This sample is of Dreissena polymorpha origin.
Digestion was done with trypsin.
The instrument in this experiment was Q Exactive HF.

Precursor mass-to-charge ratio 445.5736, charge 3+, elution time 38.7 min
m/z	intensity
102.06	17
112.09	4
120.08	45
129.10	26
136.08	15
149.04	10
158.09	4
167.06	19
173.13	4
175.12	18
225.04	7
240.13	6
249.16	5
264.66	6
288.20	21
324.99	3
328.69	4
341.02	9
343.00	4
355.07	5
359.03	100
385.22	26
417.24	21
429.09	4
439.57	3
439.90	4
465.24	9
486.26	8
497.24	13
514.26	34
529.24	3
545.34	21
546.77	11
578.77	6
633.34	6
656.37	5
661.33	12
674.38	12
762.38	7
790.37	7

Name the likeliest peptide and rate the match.
RLDEFEKELR
Confidence: confident, 99%

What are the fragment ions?
immonium E 102.06
immonium R-NH3 112.09
immonium F 120.08
y1-NH3+ 158.09
y1+ 175.12
y4-NH3++ 264.66
y2+ 288.20
y5-H2O++ 328.69
b3+ 385.22
y3+ 417.24
precursor-H2O+++ 439.57
precursor-NH3+++ 439.90
a4+ 486.26
b4+ 514.26
y4+ 545.34
a5+ 633.34
y5-H2O+ 656.37
b5+ 661.33
y5+ 674.38
b6+ 790.37

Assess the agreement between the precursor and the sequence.
The theoretical value, m/z 445.5736, yields a relative error of 0.0 ppm.